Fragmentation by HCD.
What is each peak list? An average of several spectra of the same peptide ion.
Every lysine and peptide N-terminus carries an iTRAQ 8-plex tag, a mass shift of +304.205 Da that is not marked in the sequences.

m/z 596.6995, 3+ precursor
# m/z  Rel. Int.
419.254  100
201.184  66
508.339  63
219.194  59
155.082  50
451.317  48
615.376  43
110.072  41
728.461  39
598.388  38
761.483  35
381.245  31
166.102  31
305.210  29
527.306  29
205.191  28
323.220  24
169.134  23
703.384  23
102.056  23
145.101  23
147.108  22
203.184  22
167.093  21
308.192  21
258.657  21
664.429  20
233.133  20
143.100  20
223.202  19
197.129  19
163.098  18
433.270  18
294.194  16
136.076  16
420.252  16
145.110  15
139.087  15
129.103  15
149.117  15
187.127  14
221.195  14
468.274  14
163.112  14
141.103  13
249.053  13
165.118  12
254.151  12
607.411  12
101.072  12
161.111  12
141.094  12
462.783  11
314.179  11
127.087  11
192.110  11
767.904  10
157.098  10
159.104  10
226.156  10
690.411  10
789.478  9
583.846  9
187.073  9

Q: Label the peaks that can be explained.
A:
- 451.317: y1
- 508.339: y2
- 607.411: y3
- 664.429: y4
- 761.483: y5
- 381.245: y5^2+
- 419.254: b1
- 615.376: b3
- 728.461: b4
- 254.151: int. PGV
- 102.056: immonium E
- 305.210: tag ion
- 420.252: b1 isotope

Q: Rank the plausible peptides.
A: NPVLIGEPGVGK
Conf.: near certain